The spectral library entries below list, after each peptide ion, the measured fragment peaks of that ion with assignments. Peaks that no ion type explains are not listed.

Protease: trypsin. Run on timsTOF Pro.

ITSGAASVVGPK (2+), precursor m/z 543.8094
244.165 6 y2
246.106 5 TSG internal
301.184 16 y3
343.193 6 SVVG internal
400.250 22 y4
586.353 51 y6
657.391 35 y7
728.426 13 y8
785.447 54 y9
854.474 7 y10-18
872.483 100 y10
956.512 25 y11-17
973.530 34 y11
Estimated confidence: 99%

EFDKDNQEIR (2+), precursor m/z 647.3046
509.252 6 y8^2
545.300 12 y4
582.784 8 y9^2
638.298 48 parent-18^2
638.805 52 parent-17^2
659.347 46 y5
774.370 26 y6
902.472 21 y7
1000.458 9 y8-17
1017.502 21 y8
1293.603 100 parent
Estimated confidence: 99%

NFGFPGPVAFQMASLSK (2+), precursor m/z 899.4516
245.091 2 b2-17
262.117 10 b2
319.136 14 b3
434.259 2 y4
438.211 9 a4
449.183 1 b4-17
466.205 10 b4
505.292 1 y5
603.253 2 b6-17
740.383 4 y14^2
764.392 3 y7
816.398 1 b8
842.424 2 y16^2
842.928 3 y16^2 iso1
911.465 3 y8
982.492 6 y9
1178.611 6 y11
1235.642 4 y12
1236.645 4 y12 iso1
1315.683 4 y13-17
1332.693 100 y13
1536.782 4 y15
1797.891 5 parent
Estimated confidence: 99%

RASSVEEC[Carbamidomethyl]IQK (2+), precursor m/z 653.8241
275.174 3 y2
388.253 4 y3
402.181 3 C[Carbamidomethyl]IQ internal
501.279 7 b5
630.315 15 b6
731.370 6 a7
759.359 26 b7
919.412 2 b8
1306.640 100 parent
Estimated confidence: 99%